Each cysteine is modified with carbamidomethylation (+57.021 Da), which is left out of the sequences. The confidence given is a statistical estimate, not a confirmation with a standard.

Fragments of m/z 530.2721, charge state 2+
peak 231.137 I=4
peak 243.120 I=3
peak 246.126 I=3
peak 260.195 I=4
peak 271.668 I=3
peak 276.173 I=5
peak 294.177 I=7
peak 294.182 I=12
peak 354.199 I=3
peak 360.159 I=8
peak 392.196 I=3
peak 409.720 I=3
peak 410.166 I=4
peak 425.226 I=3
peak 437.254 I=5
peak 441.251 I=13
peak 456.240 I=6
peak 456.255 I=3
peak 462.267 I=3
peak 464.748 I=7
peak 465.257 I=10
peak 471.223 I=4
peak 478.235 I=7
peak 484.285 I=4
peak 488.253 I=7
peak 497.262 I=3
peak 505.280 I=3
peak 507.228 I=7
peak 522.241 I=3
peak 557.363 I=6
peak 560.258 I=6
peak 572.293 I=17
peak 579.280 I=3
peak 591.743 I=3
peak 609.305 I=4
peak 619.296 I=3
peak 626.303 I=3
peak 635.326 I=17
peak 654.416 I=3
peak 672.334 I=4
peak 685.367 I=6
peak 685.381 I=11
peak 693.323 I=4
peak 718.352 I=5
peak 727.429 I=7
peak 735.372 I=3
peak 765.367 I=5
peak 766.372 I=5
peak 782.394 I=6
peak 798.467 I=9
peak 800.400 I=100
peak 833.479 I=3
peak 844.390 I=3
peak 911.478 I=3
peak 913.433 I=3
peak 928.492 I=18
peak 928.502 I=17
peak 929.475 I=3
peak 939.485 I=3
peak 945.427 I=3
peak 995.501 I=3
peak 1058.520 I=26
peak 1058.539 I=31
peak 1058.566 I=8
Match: MKDIMFFK
ID confidence: firm, 99%
PTMs: none; Formula: C50H78N10O11S2; Calculated monoisotopic mass: 1058.5293 Da; Bonds covered: 7 of 7; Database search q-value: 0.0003; Observed mass: 1058.530 Da; Order not shown by the fragments: none
Peak assignments:
peak 231.137 I=4 [none]
peak 243.120 I=3 [b2-NH3+]
peak 246.126 I=3 [none]
peak 260.195 I=4 [none]
peak 271.668 I=3 [none]
peak 276.173 I=5 [y2-H2O+]
peak 294.177 I=7 [none]
peak 294.182 I=12 [y2+]
peak 354.199 I=3 [none]
peak 360.159 I=8 [internal-DIM]
peak 392.196 I=3 [y6-NH3++]
peak 409.720 I=3 [none]
peak 410.166 I=4 [none]
peak 425.226 I=3 [none]
peak 437.254 I=5 [none]
peak 441.251 I=13 [y3+]
peak 456.240 I=6 [y7-NH3++]
peak 456.255 I=3 [none]
peak 462.267 I=3 [none]
peak 464.748 I=7 [y7++]
peak 465.257 I=10 [none]
peak 471.223 I=4 [b4-NH3+]
peak 478.235 I=7 [none]
peak 484.285 I=4 [none]
peak 488.253 I=7 [b4+]
peak 497.262 I=3 [none]
peak 505.280 I=3 [none]
peak 507.228 I=7 [internal-DIMF]
peak 522.241 I=3 [none]
peak 557.363 I=6 [none]
peak 560.258 I=6 [none]
peak 572.293 I=17 [y4+]
peak 579.280 I=3 [none]
peak 591.743 I=3 [none]
peak 609.305 I=4 [none]
peak 619.296 I=3 [b5+]
peak 626.303 I=3 [none]
peak 635.326 I=17 [none]
peak 654.416 I=3 [none]
peak 672.334 I=4 [none]
peak 685.367 I=6 [none]
peak 685.381 I=11 [y5+]
peak 693.323 I=4 [none]
peak 718.352 I=5 [none]
peak 727.429 I=7 [none]
peak 735.372 I=3 [none]
peak 765.367 I=5 [none]
peak 766.372 I=5 [b6+]
peak 782.394 I=6 [y6-H2O+]
peak 798.467 I=9 [none]
peak 800.400 I=100 [y6+]
peak 833.479 I=3 [none]
peak 844.390 I=3 [none]
peak 911.478 I=3 [y7-NH3+]
peak 913.433 I=3 [b7+]
peak 928.492 I=18 [y7+]
peak 928.502 I=17 [none]
peak 929.475 I=3 [none]
peak 939.485 I=3 [none]
peak 945.427 I=3 [none]
peak 995.501 I=3 [none]
peak 1058.520 I=26 [none]
peak 1058.539 I=31 [none]
peak 1058.566 I=8 [none]

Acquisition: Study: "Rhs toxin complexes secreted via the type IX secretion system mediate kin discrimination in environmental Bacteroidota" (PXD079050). Biological source: Chryseobacterium nematophagum. Sample details: material: culture supernatant (secreted proteins); time: overnight culture; extract: TCA precipitation. Proteins were cut into peptides with trypsin. For these measurements the instrument was timsTOF HT.